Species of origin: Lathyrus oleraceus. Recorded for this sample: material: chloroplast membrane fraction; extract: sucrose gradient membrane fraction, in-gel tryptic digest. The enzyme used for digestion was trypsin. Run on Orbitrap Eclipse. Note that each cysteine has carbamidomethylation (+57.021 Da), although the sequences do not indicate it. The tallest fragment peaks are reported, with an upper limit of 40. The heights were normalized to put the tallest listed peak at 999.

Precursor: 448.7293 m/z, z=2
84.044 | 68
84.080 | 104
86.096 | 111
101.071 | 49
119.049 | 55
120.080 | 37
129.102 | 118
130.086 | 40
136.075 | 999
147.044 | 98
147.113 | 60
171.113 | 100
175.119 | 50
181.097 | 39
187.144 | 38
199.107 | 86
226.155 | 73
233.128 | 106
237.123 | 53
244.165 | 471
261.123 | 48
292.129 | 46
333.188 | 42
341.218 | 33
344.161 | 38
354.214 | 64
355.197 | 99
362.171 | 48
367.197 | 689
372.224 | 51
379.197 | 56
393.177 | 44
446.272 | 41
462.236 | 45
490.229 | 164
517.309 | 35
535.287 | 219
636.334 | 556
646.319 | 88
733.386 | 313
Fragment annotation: 136.08 Imm-Y | 367.20 y6++ | 636.33 y5 | 244.17 y2 | 733.39 y6 | 535.29 y4 | 490.23 int. PTYQ | 129.10 y1-H2O | 233.13 a2 | 84.08 Imm-K-NH3 | 171.11 int. PT-CO | 355.20 y3-NH3 | 199.11 int. PT | 226.16 y2-H2O | 84.04 Imm-Q-NH3 | 354.21 y3-H2O | 147.11 y1 | 372.22 y3 | 101.07 Imm-Q | 261.12 b2 | 362.17 b3 | 292.13 int. YQ | 393.18 int. TYQ | 130.09 y1-NH3 | 181.10 int. PT-H2O | 344.16 b3-H2O
Top candidate: YPTYQPK [near certain, 99%]
PTMs: none | Molecular formula: C43H61N9O12 | Monoisotopic mass: 895.4440 Da | Matched intensity: 86% | Cleavages seen: 6 of 6 | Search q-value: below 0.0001 | Protein: Multiple organellar RNA editing factor 9 (KIW84_015578, A0A9D5BR69) | Species: Pisum sativum | Precursor neutral mass: 895.444 Da | Order not fixed by the main ion series: none